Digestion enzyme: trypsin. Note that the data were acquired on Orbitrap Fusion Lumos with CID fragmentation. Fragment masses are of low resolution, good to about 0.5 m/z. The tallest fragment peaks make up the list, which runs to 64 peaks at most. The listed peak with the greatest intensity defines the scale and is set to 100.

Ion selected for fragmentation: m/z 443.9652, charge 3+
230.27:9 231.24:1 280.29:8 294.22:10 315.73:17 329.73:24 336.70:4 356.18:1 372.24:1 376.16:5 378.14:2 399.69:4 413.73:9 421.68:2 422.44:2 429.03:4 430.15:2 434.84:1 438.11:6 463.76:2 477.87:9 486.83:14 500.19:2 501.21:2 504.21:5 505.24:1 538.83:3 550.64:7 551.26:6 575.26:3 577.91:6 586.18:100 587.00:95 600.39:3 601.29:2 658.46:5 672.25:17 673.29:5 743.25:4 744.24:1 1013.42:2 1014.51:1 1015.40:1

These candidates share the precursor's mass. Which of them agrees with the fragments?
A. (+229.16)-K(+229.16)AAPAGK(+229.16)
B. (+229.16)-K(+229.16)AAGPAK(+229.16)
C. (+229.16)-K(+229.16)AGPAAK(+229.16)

A
b and y ions matched to peaks: 13 for A, 11 for B and 10 for C.

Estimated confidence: good, 90%
Annotation: 294.22 b1^2; 329.73 b2^2; 336.70 y5^2; 376.16 y1; 413.73 b4^2; 438.11 parent-18^3; 477.87 b6^2; 504.21 y3; 505.24 y3 13C; 658.46 b2; 672.25 y5; 673.29 y5 13C; 743.25 y6; 744.24 y6 13C